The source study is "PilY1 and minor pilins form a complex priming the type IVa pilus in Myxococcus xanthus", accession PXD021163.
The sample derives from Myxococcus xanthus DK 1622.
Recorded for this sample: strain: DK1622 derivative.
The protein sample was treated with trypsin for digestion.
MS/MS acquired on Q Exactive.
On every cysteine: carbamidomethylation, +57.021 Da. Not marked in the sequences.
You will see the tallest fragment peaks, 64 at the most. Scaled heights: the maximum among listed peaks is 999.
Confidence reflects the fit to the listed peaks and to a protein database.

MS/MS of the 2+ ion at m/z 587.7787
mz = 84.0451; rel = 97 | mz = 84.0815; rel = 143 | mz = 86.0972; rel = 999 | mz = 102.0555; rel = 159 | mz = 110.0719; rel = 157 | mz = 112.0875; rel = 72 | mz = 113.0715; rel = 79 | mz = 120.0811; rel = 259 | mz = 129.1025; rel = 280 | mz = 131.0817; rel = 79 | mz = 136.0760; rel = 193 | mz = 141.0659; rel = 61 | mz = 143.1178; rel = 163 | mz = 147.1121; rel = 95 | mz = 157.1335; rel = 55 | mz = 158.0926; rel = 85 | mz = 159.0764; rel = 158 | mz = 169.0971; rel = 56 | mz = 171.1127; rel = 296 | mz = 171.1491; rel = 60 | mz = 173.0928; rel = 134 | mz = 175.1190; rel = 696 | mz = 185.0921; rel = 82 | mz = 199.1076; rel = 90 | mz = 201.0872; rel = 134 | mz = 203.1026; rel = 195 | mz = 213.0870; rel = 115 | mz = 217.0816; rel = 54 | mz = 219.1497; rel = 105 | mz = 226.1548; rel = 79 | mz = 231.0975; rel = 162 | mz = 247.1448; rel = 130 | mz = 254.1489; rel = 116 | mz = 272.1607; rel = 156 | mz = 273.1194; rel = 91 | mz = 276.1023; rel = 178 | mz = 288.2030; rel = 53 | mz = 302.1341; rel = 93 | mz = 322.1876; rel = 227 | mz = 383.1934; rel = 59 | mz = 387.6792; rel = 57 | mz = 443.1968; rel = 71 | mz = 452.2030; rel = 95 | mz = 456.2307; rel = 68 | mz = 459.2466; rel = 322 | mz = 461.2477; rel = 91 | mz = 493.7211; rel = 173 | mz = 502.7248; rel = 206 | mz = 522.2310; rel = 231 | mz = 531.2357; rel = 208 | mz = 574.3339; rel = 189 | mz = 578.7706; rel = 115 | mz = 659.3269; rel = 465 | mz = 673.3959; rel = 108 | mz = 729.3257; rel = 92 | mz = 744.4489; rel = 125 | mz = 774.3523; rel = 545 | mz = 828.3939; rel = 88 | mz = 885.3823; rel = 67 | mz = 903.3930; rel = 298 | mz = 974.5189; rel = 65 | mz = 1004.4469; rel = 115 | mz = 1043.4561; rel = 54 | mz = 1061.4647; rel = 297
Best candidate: LGTEDAEHFR [very high]
PTMs: none | Formula: C50H75N15O18 | Backbone bonds with an ion: 8 of 9 | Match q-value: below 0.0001 | From protein: Knr4/Smi1-like domain-containing protein (MXAN_1627, Q1DBU4) | Residues: 153-162 | Species: Myxococcus xanthus | Residues whose order the peaks leave open: A6-E7
Assignments:
- E-H2O immonium, 84.0451
- L/I immonium, 86.0972
- E immonium, 102.0555
- H immonium, 110.0719
- R-NH3 immonium, 112.0875
- F immonium, 120.0811
- internal GT-CO, 131.0817
- internal GT-H2O, 141.0659
- a2, 143.1178
- y1-NH3, 158.0926
- internal GT, 159.0764
- b2, 171.1127
- y1, 175.1190
- internal TE-CO, 203.1026
- internal TE-H2O, 213.0870
- internal TE, 231.0975
- b3-H2O, 254.1489
- b3, 272.1607
- y2, 322.1876
- b4-H2O, 383.1934
- y6 2+, 387.6792
- y7-H2O 2+, 443.1968
- y7 2+, 452.2030
- y3, 459.2466
- y8-H2O 2+, 493.7211
- y8 2+, 502.7248
- y9-H2O 2+, 522.2310
- y9 2+, 531.2357
- prec-H2O 2+, 578.7706
- y5, 659.3269
- y6, 774.3523
- y7-H2O, 885.3823
- y7, 903.3930
- y8, 1004.4469
- y9-H2O, 1043.4561
- y9, 1061.4647
Further peaks fit a co-eluting peptide: AETEAVLAQSR, charge 2, m/z 587.81; its peaks: b2 201.0872, b3 302.1341, y4 461.2477, y5 574.3339, y6 673.3959